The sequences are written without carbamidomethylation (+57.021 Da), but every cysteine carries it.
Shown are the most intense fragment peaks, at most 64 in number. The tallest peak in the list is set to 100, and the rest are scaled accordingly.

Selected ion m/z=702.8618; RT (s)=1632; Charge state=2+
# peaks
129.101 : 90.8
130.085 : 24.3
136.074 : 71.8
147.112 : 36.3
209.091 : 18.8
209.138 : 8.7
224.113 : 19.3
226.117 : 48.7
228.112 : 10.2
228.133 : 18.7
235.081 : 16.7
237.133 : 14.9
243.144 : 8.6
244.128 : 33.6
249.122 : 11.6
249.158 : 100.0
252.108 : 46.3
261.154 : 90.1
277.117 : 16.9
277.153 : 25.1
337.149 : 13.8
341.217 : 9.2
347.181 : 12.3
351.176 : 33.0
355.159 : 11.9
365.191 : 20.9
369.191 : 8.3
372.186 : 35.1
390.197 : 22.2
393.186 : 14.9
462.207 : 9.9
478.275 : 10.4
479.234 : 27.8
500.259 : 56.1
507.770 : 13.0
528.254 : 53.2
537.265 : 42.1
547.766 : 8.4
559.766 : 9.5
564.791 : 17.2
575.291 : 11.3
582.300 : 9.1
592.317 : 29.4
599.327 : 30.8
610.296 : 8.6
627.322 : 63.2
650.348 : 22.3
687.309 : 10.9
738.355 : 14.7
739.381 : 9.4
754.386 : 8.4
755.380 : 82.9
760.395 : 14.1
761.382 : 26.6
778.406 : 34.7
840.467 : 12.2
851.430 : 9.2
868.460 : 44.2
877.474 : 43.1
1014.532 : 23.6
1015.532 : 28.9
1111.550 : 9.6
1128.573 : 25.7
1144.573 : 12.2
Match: YINHVQIFENK
Match probability: 0.99
Modified residues: none
Chemical formula: C65H97N17O18
Calculated monoisotopic mass: 1403.7197 Da
Intensity explained: 85%
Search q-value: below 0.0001
Protein match: Galactose-1-phosphate uridylyltransferase (Fjoh_1113, A5FKW9)
Protein's organism: Flavobacterium johnsoniae
Neutral mass: 1403.709 Da
Residues the ladder does not order: Y1-I2
Ion assignments: y1 147.112, y2 261.154, y3 390.197, y4 537.265, y5 650.348, y6 778.406, y7 877.474, y8 1014.532, y8++ 507.770, y9 1128.573, y9++ 564.791, b2 277.153, b4 528.254, b5 627.322, b6 755.380, b7 868.460, b8 1015.532, b9 1144.573, y1-H2O 129.101, y1-NH3 130.085, y2-H2O 243.144, y2-NH3 244.128, y3-H2O 372.186, y6-H2O 760.395, y6-NH3 761.382, y9-NH3 1111.550, b5-NH3 610.296, b6-NH3 738.355, b6-H2O++ 369.191, b7-NH3 851.430, a2 249.158, a4 500.259, a5 599.327, a7 840.467, internal HV-CO 209.138, internal NH-CO 224.113, internal IN 228.133, internal HV 237.133, internal FE-CO 249.122, internal NH 252.108, internal FE 277.117, internal VQI 341.217, internal NHV 351.176, internal INH 365.191, internal HVQI 478.275, internal NHVQ 479.234, imm(Y) 136.074

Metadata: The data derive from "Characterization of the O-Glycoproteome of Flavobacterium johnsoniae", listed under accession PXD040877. The sample under study is from Flavobacterium johnsoniae UW101. Sample conditions: strain: UW101; material: soluble fraction; extract: SDS-PAGE gel bands, trypsin digest. Digestion protease: trypsin. Tandem mass spectra were obtained on Orbitrap Fusion Lumos.